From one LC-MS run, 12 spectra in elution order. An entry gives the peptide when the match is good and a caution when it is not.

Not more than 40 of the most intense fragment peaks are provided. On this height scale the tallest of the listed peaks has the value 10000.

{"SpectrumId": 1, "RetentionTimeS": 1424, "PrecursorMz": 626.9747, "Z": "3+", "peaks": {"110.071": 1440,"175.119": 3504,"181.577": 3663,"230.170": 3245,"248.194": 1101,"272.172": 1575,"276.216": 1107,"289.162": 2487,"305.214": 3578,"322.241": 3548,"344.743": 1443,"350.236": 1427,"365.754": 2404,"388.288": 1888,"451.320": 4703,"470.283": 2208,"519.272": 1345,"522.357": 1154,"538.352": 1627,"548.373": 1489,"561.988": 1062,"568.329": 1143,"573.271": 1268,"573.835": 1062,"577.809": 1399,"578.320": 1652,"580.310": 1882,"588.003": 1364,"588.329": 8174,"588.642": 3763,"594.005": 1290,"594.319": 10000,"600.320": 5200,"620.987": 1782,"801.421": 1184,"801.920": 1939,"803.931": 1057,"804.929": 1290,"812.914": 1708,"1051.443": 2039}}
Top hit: no reliable match

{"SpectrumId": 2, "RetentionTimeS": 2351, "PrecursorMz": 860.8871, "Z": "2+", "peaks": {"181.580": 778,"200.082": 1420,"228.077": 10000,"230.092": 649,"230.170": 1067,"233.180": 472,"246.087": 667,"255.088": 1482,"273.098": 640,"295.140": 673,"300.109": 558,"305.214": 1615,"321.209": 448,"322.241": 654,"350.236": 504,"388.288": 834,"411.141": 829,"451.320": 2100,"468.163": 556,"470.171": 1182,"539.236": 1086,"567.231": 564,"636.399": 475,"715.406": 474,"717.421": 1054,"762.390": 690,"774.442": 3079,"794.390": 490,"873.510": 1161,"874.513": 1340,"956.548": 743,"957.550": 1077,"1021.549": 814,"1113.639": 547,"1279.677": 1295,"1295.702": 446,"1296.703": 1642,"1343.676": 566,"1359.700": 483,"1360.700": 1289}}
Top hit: no reliable match

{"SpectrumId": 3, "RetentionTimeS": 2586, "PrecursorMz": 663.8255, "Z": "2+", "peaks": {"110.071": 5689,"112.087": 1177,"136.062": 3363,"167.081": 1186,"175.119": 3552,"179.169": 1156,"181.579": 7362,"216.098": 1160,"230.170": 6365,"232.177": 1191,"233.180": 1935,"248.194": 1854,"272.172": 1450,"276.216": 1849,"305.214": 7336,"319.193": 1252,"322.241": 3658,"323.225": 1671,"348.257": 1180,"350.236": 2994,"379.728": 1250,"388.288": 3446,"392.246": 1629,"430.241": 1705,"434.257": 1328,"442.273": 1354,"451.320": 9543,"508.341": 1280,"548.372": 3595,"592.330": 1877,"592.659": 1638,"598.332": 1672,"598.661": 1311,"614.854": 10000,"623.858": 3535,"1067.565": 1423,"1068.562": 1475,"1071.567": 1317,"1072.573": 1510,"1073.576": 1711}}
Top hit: [+304.2071]-GTEEASGDTR, 25%; or something else, 75%
Labelled peaks:
175.119 y1
592.330 b3
112.087 immonium R-NH3
305.214 tag ion

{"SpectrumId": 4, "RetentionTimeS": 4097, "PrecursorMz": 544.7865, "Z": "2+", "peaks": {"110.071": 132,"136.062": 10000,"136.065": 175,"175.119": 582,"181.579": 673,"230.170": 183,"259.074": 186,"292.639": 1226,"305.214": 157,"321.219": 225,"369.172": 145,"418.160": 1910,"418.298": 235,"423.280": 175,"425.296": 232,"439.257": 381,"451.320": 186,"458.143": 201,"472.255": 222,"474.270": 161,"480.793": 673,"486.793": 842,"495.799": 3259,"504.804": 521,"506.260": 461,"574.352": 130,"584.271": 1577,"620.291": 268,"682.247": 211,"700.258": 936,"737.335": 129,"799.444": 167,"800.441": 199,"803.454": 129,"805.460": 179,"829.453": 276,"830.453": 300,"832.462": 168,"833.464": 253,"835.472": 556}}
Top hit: no peptide assigned

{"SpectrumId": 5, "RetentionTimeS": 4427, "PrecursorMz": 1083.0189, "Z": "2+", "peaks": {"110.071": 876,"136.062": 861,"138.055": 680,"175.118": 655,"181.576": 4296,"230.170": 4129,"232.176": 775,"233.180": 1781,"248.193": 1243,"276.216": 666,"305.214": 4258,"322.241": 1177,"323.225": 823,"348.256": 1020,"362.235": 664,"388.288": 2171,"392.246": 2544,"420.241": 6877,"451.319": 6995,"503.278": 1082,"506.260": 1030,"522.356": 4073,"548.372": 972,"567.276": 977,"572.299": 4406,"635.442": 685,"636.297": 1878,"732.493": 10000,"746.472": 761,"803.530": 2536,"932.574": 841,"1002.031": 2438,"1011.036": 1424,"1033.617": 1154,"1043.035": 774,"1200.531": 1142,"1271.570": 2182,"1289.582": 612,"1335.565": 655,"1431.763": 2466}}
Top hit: no peptide assigned

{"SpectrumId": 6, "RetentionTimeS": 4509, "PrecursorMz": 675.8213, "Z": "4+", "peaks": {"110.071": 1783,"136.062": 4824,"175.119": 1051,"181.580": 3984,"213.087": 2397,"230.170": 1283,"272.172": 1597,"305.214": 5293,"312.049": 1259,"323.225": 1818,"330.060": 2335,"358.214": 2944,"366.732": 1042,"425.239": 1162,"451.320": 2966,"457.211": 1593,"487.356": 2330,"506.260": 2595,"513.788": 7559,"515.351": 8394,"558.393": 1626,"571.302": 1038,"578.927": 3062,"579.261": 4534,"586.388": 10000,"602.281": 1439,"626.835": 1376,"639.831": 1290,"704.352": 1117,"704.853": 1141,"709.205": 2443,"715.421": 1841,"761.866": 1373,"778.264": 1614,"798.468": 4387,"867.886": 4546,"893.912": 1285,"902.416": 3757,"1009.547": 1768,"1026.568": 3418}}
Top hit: no peptide assigned

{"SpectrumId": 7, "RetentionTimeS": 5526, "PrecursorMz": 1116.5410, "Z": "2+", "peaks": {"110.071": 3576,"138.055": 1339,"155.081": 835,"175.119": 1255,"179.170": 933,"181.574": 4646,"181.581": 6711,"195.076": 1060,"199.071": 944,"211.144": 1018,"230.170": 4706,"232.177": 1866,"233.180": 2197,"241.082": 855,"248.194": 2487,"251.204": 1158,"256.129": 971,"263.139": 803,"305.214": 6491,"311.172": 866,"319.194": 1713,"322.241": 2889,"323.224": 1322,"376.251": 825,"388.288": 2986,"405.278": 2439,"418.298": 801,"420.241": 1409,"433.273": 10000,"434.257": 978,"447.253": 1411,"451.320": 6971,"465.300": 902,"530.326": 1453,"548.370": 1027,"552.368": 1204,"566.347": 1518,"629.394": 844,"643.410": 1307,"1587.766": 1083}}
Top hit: unassigned

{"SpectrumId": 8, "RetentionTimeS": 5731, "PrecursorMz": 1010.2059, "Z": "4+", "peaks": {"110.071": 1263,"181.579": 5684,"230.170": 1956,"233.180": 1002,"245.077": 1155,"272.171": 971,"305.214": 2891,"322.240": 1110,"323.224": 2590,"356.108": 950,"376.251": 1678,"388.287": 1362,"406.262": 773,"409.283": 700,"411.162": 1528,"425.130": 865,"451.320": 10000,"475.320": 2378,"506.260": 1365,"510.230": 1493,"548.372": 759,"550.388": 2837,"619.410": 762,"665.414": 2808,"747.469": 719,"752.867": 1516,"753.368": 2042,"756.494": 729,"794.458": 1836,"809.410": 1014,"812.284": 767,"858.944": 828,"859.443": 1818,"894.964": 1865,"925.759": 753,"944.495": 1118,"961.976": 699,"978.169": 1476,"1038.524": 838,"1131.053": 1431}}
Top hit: none found

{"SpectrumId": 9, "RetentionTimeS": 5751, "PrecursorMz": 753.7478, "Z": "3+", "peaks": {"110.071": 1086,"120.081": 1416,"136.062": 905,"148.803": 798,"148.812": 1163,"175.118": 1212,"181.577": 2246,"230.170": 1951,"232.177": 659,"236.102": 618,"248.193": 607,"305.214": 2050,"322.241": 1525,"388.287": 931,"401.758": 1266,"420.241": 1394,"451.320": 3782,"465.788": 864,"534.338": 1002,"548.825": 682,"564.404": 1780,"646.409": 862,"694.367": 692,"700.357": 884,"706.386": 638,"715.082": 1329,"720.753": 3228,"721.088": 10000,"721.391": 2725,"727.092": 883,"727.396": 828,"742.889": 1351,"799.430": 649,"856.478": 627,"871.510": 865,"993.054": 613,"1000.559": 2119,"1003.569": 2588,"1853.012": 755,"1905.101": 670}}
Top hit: [+304.2071]-DLEHWEK[+304.2071]DM[+15.9949]K[+304.2071], 35%; or something else, 65%
Labelled peaks:
451.320 y1
420.241 b1
799.430 b4
110.071 immonium H
305.214 tag ion

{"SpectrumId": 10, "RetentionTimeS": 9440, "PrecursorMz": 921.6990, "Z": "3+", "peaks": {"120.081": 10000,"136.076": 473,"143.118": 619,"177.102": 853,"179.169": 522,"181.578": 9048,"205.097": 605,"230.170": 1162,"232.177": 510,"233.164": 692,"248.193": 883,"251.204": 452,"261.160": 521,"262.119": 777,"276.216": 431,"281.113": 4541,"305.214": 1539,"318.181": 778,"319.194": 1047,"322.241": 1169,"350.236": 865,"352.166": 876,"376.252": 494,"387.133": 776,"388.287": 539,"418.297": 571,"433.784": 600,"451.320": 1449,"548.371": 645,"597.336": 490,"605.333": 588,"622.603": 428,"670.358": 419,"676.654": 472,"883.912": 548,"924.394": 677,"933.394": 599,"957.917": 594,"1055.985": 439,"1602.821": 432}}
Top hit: not identified

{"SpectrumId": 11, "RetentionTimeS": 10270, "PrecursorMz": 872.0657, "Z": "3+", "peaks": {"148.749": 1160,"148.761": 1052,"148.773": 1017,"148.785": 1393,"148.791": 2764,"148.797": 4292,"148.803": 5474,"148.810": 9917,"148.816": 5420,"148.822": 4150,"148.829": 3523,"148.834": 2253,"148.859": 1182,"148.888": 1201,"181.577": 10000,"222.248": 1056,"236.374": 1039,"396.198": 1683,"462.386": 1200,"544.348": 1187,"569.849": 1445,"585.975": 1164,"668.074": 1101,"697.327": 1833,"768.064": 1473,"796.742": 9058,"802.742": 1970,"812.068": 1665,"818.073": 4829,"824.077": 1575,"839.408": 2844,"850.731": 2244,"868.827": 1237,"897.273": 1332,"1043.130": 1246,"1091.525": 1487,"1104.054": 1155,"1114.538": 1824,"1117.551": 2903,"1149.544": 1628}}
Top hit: unknown

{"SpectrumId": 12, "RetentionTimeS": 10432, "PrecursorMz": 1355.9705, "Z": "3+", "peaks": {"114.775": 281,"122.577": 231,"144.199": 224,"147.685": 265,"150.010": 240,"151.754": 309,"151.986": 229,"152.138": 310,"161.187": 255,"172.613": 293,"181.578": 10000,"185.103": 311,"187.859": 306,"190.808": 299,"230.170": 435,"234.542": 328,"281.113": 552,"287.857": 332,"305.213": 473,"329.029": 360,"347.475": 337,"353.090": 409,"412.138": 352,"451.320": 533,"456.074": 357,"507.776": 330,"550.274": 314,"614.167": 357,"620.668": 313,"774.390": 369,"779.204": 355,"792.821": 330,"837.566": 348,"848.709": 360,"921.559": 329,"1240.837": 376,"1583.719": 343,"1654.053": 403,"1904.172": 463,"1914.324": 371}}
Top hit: unidentified

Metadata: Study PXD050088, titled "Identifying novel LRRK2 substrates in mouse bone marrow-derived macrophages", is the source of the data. Organism of origin: Mus musculus. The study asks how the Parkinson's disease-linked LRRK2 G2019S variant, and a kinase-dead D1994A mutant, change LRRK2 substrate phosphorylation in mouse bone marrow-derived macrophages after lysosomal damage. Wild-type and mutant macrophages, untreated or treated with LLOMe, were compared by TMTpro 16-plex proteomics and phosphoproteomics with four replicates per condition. Sample conditions: material: bone marrow-derived macrophages. The protease used was trypsin. Spectra from Orbitrap Eclipse, fragmentation method HCD.